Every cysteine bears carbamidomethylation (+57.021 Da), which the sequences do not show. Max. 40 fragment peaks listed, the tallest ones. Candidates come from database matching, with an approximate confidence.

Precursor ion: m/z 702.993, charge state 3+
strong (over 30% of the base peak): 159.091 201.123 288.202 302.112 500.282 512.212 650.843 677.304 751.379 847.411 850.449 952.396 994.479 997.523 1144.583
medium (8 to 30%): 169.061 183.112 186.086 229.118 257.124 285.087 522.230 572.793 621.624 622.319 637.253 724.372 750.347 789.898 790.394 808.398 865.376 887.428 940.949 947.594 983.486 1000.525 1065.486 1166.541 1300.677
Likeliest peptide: GQAVEDVLETLSDIDEMSR
Probability: 90%
PTMs: none | Calculated monoisotopic mass: 2105.9787 Da | Intensity explained: 17% | Residues the ladder does not order: G1-Q2, V4-E9, E16-R19
Peak labels: b2-NH3 (169.06) | b2 (186.09) | b3 (257.12) | y4 (522.23) | y5 (637.25) | y6 (750.35) | y7 (865.38) | y8 (952.40) | y9 (1065.49) | y10 (1166.54)

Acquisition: Biological source: Cricetulus griseus. Sample details: strain: CHO-K1 (monoclonal antibody producing); material: cells; medium: SFM-II; treatment: temperature shift to 31 °C. Proteins were digested with trypsin. Fragment spectra were generated by HCD and measured on Orbitrap Eclipse.